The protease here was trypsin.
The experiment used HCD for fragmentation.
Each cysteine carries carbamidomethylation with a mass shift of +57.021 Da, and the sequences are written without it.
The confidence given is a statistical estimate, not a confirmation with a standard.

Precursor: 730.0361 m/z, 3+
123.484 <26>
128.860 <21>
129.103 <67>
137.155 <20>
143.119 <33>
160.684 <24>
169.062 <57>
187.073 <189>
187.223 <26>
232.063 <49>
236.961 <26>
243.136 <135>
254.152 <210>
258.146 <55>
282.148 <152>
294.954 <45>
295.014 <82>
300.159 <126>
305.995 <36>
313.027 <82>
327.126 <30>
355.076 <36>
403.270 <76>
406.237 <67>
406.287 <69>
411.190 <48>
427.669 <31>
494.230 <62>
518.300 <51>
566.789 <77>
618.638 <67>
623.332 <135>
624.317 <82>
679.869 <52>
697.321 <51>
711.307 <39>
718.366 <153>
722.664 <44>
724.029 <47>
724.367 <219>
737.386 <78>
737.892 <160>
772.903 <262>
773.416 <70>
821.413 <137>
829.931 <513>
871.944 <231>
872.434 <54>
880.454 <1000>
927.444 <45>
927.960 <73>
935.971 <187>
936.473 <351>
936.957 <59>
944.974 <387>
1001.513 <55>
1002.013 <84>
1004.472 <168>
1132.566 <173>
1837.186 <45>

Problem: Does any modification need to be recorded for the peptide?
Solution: No, none to report.

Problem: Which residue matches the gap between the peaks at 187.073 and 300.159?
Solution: The gap equals 113.086 and corresponds to leucine or isoleucine (L/I), which has a residue mass of 113.084.

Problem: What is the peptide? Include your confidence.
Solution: EGLETNADIIKNENEDKQK
P(correct): 99%

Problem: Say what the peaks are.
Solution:
- y3, 403.270
- y4, 518.300
- y8, 1004.472
- y9, 1132.566
- y9²⁺, 566.789
- y10²⁺, 623.332
- y11²⁺, 679.869
- y12²⁺, 737.386
- y13²⁺, 772.903
- y14²⁺, 829.931
- y15²⁺, 880.454
- y16²⁺, 944.974
- y17²⁺, 1001.513
- b2, 187.073
- b3, 300.159
- y1-H2O, 129.103
- y2-NH3, 258.146
- y8-NH3²⁺, 494.230
- y14-NH3²⁺, 821.413
- y15-NH3²⁺, 871.944
- y16-H2O²⁺, 935.971
- y16-NH3²⁺, 936.473
- b2-H2O, 169.062
- b3-H2O, 282.148
- b4-H2O, 411.190
- b7-H2O, 697.321
- precursor-H2O³⁺, 724.029
- precursor-NH3³⁺, 724.367
- int. LE, 243.136
- y17²⁺ isotope, 1002.013

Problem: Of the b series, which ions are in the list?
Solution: b2 and b3.